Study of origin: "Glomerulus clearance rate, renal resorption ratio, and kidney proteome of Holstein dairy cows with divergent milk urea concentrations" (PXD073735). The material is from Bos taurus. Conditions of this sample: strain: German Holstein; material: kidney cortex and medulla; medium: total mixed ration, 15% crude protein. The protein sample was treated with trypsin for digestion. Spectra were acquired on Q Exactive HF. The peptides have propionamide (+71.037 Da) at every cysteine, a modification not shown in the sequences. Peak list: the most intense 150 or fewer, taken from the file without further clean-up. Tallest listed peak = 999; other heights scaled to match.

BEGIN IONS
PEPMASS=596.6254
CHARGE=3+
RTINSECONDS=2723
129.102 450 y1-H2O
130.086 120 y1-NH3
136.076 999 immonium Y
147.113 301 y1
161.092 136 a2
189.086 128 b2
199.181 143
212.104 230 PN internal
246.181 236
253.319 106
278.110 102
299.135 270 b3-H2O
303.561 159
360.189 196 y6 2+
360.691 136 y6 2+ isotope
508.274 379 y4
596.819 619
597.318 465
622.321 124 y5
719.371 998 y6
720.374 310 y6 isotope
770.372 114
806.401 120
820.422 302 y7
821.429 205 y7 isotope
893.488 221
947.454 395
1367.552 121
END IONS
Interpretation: STQVGFAGGYTPNPTYK (0.90)
PTMs: none
Formula: C81H118N20O26
Monoisotopic mass: 1786.8526 Da
Precursor mass error: +1.0 ppm
Backbone bonds with an ion: 6 of 16
Organism: Bos taurus
Termini: one end was not made by the enzyme
Stretches of unproven order: S1-T2, Q3-Y10, P14-Y16